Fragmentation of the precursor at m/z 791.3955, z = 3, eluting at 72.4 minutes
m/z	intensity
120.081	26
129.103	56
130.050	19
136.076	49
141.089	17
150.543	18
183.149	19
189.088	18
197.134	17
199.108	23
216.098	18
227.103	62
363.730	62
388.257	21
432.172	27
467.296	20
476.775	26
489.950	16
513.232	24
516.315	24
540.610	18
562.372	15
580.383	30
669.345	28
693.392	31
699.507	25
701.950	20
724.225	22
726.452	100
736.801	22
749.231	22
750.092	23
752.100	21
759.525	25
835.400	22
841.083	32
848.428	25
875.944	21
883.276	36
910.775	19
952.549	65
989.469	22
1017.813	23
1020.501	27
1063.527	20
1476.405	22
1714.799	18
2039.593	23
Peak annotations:
- 726.452: y6
- 952.549: y8
- 363.730: y6++
- 693.392: internal-PEPIQK
- 580.383: internal-PIQKL
- 432.172: b4
- 476.775: y8++
- 513.232: b5-H2O
- 516.315: y4
- 989.469: b9
- 388.257: y3
- 467.296: internal-PIQK
- 130.050: y1-NH3
- 189.088: a2
Top hit: DTNTVLKC[Carbamidomethyl]GMNGEPEPIQKLQ (high)
Chemical formula: C99H166N28O35S2; Mass error: +5.7 ppm; Share of listed intensity explained: 36%; Backbone bonds with an ion: 6 of 20; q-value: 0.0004; Source protein: Retinoblastoma-binding protein 5 homolog isoform X1 (LOC113497260, A0A7E5VW76); Residues: 225-245; Organism: Trichoplusia ni; Neutral mass: 2371.165 Da; Order taken from the database: D1-T4, V5-G9, M10-E13, P14-E15, P16-I17, K19-Q21

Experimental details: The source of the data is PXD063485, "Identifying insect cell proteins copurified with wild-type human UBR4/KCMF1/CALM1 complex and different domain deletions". The analysed material came from Trichoplusia ni. Experimental condition: strain: High Five cells; material: purified recombinant human UBR4/KCMF1/CALM1 complex with copurified insect proteins; extract: HisTrap affinity and size-exclusion purification. enzyme=Asp-N. Setup: Orbitrap Exploris 480, HCD.